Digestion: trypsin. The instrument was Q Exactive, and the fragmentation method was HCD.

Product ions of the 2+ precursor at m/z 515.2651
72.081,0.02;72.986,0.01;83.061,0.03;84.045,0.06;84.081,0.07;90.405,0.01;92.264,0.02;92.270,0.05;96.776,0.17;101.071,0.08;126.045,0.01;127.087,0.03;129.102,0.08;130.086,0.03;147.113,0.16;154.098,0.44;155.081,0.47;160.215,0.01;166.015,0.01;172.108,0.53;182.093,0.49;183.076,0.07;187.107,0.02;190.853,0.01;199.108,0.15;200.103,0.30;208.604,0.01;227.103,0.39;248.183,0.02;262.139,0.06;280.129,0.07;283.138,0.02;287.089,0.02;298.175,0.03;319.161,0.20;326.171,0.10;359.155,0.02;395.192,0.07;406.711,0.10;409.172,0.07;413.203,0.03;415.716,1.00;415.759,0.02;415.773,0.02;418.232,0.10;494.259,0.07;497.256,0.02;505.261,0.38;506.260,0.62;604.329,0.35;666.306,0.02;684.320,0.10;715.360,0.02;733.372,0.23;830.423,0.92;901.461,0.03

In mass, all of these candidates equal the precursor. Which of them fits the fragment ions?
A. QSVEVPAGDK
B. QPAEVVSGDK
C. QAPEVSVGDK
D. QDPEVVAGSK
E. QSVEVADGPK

C, i.e. QAPEVSVGDK. b and y ion matches: 5 for A, 7 for B, 11 for C, 2 for D and 3 for E.

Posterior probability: 99%
Peak assignments: y1 147.113; y2 262.139; y3 319.161; y4 418.232; y5 505.261; y6 604.329; y7 733.372; y8 830.423; y8^2+ 415.716; y9 901.461; b2 200.103; y1-H2O 129.102; y1-NH3 130.086; y7-H2O 715.360; y8-H2O^2+ 406.711; b2-H2O 182.093; b2-NH3 183.076; b3-NH3 280.129; b4-NH3 409.172; a1 101.071; a2 172.108; precursor-H2O^2+ 506.260; internal-VS 187.107; internal-PE-CO 199.108; internal-PE 227.103; internal-PEV 326.171; internal-SVGD 359.155; internal-PEVS 413.203; Imm-V 72.081; Imm-E-H2O 84.045; Imm-K-NH3 84.081